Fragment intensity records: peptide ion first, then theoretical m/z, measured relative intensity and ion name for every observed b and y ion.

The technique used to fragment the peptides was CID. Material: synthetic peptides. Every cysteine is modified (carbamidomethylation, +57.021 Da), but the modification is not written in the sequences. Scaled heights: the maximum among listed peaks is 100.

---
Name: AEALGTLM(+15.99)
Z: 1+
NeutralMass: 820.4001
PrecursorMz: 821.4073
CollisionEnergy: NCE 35
peaks:
- [272.124, 4, "b3"]
- [279.137, 10, "y2"]
- [380.185, 10, "y3"]
- [385.208, 10, "b4"]
- [437.206, 23, "y4"]
- [543.277, 37, "b6"]
- [550.291, 67, "y5"]
- [621.328, 65, "y6"]
- [656.361, 100, "b7"]

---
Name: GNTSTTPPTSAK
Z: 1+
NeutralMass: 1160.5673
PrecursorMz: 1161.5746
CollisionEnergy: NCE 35
peaks:
- [406.230, 1, "y4"]
- [503.282, 4, "y5"]
- [600.335, 100, "y6"]
- [701.383, 12, "y7"]
- [802.430, 5, "y8"]
- [857.400, 2, "b9"]
- [889.463, 5, "y9"]
- [944.432, 3, "b10"]
- [990.510, 5, "y10"]
- [1015.469, 3, "b11"]

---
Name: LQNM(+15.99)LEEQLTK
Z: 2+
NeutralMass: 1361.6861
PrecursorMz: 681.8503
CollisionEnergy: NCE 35
peaks:
- [242.150, 20, "b2"]
- [248.160, 11, "y2"]
- [356.193, 7, "b3"]
- [361.245, 9, "y3"]
- [374.198, 1, "y6(2+)"]
- [489.303, 15, "y4"]
- [503.228, 10, "b4"]
- [504.258, 8, "y8(2+)"]
- [561.279, 18, "y9(2+)"]
- [616.312, 20, "b5"]
- [618.346, 31, "y5"]
- [625.308, 22, "y10(2+)"]
- [745.355, 9, "b6"]
- [747.388, 32, "y6"]
- [860.472, 32, "y7"]
- [874.398, 7, "b7"]
- [1002.456, 6, "b8"]
- [1007.508, 16, "y8"]
- [1115.540, 10, "b9"]
- [1121.551, 100, "y9"]
- [1216.588, 7, "b10"]

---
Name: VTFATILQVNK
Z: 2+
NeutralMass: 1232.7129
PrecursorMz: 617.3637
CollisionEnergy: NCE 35
peaks:
- [201.123, 8, "b2"]
- [261.156, 25, "y2"]
- [348.192, 6, "b3"]
- [357.729, 2, "y6(2+)"]
- [360.224, 32, "y3"]
- [419.229, 26, "b4"]
- [443.771, 1, "y8(2+)"]
- [488.283, 100, "y4"]
- [517.306, 49, "y9(2+)"]
- [520.277, 14, "b5"]
- [567.830, 7, "y10(2+)"]
- [601.367, 84, "y5"]
- [633.361, 44, "b6"]
- [714.451, 35, "y6"]
- [746.445, 55, "b7"]
- [815.499, 69, "y7"]
- [874.503, 34, "b8"]
- [886.536, 28, "y8"]
- [973.572, 39, "b9"]
- [1033.604, 60, "y9"]
- [1087.615, 22, "b10"]
- [1134.652, 3, "y10"]